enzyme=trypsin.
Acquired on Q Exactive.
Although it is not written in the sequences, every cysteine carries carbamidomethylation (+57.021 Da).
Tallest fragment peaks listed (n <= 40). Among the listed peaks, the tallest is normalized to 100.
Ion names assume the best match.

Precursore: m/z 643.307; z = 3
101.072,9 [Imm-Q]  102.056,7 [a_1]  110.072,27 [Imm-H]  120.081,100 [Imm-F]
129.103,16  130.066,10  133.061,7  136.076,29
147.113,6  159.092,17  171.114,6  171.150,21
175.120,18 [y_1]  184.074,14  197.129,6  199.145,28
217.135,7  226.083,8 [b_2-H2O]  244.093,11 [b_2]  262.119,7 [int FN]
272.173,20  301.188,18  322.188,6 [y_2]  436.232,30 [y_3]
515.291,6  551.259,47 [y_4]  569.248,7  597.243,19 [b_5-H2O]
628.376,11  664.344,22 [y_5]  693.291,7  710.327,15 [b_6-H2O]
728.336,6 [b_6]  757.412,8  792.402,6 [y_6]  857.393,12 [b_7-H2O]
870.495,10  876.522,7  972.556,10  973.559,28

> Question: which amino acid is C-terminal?
R = arginine.

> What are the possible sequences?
{"ENSFHLFFNQIDNFR": 0.99}

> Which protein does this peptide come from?
tRNA pseudouridine synthase 1 (NCU07528, U9W3P8), residues 575 to 589.

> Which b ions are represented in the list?
b2 and b6.

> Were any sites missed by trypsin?
No site was missed.

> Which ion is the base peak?
Ion: Imm-F. m/z: 120.081. Corresponds to the immonium ion of phenylalanine.